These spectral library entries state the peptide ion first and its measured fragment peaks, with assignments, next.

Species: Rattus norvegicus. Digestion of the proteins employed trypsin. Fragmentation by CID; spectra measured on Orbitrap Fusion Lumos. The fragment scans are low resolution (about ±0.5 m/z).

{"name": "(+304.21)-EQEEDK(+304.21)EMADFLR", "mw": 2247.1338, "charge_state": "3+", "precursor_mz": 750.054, "msms": [[434.3, 73, "b1"], [435.3, 473, "y3"], [436.3, 160, "y3 isotope"], [606.4, 86], [647.7, 112], [657.5, 430, "y8^2"], [658.4, 83], [683.2, 109], [691.4, 93, "b3"], [692.3, 75], [714.5, 105], [715.5, 99], [732.4, 271], [733.4, 68], [735.1, 81], [741.5, 184], [779.7, 81, "y10^2"], [814.6, 69, "b8^2"], [820.4, 88, "b4"], [850.2, 98, "b9^2"], [898.7, 60, "b10-H2O^2"], [899.6, 84], [907.7, 865, "b10^2"], [908.5, 245], [935.4, 273, "b5"], [936.4, 129, "b5 isotope"], [972.7, 72], [981.6, 96], [1009.7, 116], [1010.6, 139], [1035.8, 92], [1036.6, 118], [1037.8, 176, "b12^2"], [1038.7, 100], [1044.4, 516], [1045.2, 859], [1046.3, 746], [1047.2, 999], [1048.1, 400], [1060.7, 102]]}
Confidence: 0.98